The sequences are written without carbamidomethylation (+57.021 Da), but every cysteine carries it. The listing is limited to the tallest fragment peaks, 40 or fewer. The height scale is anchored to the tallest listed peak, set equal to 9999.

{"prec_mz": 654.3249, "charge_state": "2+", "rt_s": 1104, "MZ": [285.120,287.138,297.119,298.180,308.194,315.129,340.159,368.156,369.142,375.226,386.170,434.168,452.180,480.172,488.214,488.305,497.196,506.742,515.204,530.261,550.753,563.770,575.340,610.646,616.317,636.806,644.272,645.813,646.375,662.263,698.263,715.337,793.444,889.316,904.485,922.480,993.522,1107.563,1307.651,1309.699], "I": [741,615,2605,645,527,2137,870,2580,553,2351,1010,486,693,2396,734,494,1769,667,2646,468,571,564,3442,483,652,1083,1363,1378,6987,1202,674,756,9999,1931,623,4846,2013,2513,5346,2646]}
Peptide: EANAEFASILDK [99%]
Chemical formula: C57H90N14O21
Intensity explained: 75%
Bonds covered: 8 of 11
Protein's organism: Akkermansia muciniphila
Stretches of unproven order: E1-A2, L10-K12
Explained peaks: 793.444 (y7); 646.375 (y6); 1307.651 (parent); 922.480 (y8); 575.340 (y5); 515.204 (b5); 297.119 (b3-H2O); 368.156 (b4-H2O); 1107.563 (y10); 375.226 (y3); 315.129 (b3); 993.522 (y9); 497.196 (b5-H2O); 645.813 (parent-NH3²⁺); 644.272 (b6-H2O); 386.170 (b4); 904.485 (y8-H2O); 287.138 (a3); 369.142 (b4-NH3); 488.305 (y4)

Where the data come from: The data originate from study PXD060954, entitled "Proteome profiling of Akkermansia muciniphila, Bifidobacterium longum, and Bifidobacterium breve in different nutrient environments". The biological source of the sample is Akkermansia muciniphila ATCC BAA-835. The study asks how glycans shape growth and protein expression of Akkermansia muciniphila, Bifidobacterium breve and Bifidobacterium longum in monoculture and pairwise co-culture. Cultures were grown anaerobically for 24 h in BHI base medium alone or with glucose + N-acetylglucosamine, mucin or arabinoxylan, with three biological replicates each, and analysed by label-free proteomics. Experimental condition: strain: ATCC BAA-835; treatment: monoculture; medium: BHI base medium; material: cell pellet; time: 24 h. The protein sample was treated with trypsin for digestion. The spectra were recorded on timsTOF Pro.